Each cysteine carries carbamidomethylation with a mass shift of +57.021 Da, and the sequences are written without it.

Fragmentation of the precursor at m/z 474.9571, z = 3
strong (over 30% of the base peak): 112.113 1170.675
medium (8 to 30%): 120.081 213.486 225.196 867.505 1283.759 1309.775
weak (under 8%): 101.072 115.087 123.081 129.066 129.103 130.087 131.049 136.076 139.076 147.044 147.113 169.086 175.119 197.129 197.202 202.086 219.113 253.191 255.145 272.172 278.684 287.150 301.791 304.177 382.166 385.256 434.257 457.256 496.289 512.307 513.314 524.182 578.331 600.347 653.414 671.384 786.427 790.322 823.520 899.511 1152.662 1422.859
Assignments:
y1+ +R: 175.119
y2+ +P: 272.172
y3+ +L: 385.256
y4+ +Q: 513.314
y5+ +S: 600.347
y6+ +A: 671.384
y8+ +PV: 867.505
y8++: 434.257
y9++ +R: 512.307
y10+ +F: 1170.675
y11+ +L: 1283.759
b2+ +[Delta:H(2)C(2)]-IL: 253.191
b4++ +FR: 278.684
b5+ +P: 653.414
b7+ +VA: 823.520
y2-NH3+: 255.145
y4-NH3+: 496.289
y10-H2O+: 1152.662
a1+: 112.113
a2+: 225.196
precursor+: 1422.859
int. PV: 197.129
int. FR: 304.177
immonium Q: 101.072
immonium F: 120.081
Best candidate: [Delta:H(2)C(2)]-ILFRPVASQLPR
Match confidence: 0.85
Close rivals: something else (confidence 0.15)
PTMs: an acetaldehyde adduct on the N-terminus | Calculated monoisotopic mass: 1421.8507 Da | Mass error: -0.9 ppm | Protein match: Prohibitin 1 (PHB1, P35232) | Location: 94-105 | Observed mass: 1421.849 Da | Order not fixed by the main ion series: none

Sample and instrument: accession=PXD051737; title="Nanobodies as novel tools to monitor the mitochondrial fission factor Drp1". The biological source of the sample is Homo sapiens. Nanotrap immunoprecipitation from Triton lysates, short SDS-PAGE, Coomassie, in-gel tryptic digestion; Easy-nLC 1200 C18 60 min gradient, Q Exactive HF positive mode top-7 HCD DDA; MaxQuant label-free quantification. Experimental condition: strain: HEK293; material: cell lysate pull-down (bound fraction); extract: nanotrap immunoprecipitation. The protease here was trypsin. Data acquired on Q Exactive HF. Fragment m/z values are singly charged equivalents where a charge could be assigned, and as recorded otherwise.